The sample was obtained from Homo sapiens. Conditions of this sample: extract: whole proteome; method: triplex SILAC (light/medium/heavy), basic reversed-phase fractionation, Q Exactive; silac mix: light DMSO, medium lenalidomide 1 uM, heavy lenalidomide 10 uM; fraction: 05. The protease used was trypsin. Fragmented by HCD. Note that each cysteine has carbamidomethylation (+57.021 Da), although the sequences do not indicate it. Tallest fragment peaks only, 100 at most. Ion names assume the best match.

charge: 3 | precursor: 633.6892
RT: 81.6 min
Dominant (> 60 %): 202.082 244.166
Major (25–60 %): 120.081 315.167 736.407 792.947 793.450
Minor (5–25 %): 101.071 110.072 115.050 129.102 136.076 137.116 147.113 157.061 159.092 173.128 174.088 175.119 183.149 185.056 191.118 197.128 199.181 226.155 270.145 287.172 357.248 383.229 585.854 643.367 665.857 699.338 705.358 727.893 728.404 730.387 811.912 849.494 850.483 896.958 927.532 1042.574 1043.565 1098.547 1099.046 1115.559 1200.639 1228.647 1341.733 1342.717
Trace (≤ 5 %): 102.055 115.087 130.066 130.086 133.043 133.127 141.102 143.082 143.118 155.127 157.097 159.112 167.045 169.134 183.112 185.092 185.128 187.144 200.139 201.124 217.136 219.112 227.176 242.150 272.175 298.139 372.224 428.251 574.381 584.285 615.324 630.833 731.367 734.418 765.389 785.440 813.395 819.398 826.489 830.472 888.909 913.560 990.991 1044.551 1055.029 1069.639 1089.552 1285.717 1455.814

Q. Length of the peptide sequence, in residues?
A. 17 residues in total.

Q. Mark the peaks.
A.
- y1, 147.113
- y2, 244.166
- y3, 357.248
- y8, 913.560
- y10, 1069.639
- y11++, 585.854
- y12, 1285.717
- y12++, 643.367
- y13++, 736.407
- y14++, 792.947
- y15++, 849.494
- b2, 202.082
- b3, 315.167
- b4, 428.251
- y1-H2O, 129.102
- y1-NH3, 130.086
- y2-H2O, 226.155
- y13-NH3++, 727.893
- b2-NH3, 185.056
- b3-NH3, 298.139
- b10-H2O, 1115.559
- a2, 174.088
- a3, 287.172
- internal GV, 157.097
- internal PV-CO, 169.134
- internal PV, 197.128
- internal LL-CO, 199.181
- internal LL, 227.176
- imm(F), 120.081
- imm(W), 159.092
- y14++ isotope, 793.450

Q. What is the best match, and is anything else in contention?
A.
  SNLLWDTGVFRGPVLPK (very high)

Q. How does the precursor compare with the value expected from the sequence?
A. Theoretical m/z = 633.6877, thus error = +2.3 ppm.

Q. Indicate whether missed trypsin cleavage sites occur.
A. Yes, 1; the enzyme did not cut after R11.